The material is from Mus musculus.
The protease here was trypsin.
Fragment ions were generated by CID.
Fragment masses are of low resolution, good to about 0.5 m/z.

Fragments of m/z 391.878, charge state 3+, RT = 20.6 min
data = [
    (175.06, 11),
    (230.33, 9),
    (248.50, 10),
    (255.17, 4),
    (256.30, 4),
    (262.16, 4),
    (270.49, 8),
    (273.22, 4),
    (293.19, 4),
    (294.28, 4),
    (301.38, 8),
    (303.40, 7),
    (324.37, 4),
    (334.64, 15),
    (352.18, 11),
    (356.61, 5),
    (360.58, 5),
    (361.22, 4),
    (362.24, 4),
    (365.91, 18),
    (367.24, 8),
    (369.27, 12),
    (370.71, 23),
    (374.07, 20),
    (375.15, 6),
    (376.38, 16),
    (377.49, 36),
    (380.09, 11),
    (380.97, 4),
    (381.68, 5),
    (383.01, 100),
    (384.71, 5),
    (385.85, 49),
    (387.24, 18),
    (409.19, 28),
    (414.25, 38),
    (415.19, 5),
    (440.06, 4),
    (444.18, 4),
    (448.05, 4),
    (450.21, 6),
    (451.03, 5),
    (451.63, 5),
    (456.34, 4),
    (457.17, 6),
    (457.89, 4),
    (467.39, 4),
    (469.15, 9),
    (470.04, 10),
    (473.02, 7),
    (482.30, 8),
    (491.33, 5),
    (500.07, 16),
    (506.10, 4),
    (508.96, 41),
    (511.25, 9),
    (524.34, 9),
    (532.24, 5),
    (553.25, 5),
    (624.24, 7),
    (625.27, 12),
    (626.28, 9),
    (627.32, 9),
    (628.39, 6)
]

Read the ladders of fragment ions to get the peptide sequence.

A neutral mass of 1172.612 Da follows from the precursor at m/z 391.878 with charge 3+.

We read the y series from the C-terminus, starting from water plus a proton (19.018):
y1 175.06: +156.04 = R
y2 262.16: +87.10 = S
y3 409.19: +147.03 = F
y4 524.34: +115.15 = D
y5 625.27: +100.93 = T
Remainder from the last y ion to MH+: 548.35 = perhaps R + Y, after taking off the terminal +229.16 (order unknown)

What the steps support is <gap 548.35>TDFSR; they leave the rest open.

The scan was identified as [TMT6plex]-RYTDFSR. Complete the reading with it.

548.35: [TMT6plex]-RY, 548.327 by calculation
Its calculated mass is 1172.614 Da, and the precursor gives 1172.612.

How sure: secure, 98%
Assignments:
y(1) 175.06
y(2) 262.16
b(4)^2 383.01
p-18^3 385.85
y(3) 409.19
y(4) 524.34
y(5) 625.27